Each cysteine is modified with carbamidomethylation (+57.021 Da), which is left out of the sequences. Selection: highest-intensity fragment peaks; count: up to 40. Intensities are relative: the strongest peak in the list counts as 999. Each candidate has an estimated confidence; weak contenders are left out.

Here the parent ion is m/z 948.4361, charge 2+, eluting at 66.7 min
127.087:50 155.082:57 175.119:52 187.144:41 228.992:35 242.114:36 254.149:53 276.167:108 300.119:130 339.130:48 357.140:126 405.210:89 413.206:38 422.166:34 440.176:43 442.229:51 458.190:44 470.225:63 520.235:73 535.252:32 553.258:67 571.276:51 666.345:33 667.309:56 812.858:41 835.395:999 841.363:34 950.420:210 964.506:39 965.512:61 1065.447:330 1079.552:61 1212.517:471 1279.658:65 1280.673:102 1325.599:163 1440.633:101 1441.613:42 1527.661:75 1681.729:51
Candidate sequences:
#1 LTGPSDLFDDPAFDETR (secure)
Mods: none
Formula: C83H122N20O31
Monoisotopic mass: 1894.8585 Da
Precursor mass error: -0.4 ppm
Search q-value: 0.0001
Order not fixed by the main ion series: L1-T2, P11-A12
Fragment assignments: y_1 = 175.119, y_2 = 276.167, y_3 = 405.210, y_4 = 520.235, y_5 = 667.309, y_7 = 835.395, y_8 = 950.420, y_9 = 1065.447, y_10 = 1212.517, y_11 = 1325.599, y_12 = 1440.633, y_13 = 1527.661, y_14++ = 812.858, y_15 = 1681.729, y_15++ = 841.363, b_6 = 571.276, b_3-H2O = 254.149, b_6-H2O = 553.258, b_7-H2O = 666.345, a_2 = 187.144, int(GP-CO) = 127.087, int(GP) = 155.082, int(GPS) = 242.114, int(PSD) = 300.119, int(GPSD) = 357.140, int(PSDL) = 413.206

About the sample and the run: Sample details: organism: Metallosphaera javensis; material: whole cells; treatment: none (host monoculture). Proteolysis was carried out with trypsin. Mass spectrometer: Orbitrap Exploris 480. Fragmentation method: HCD.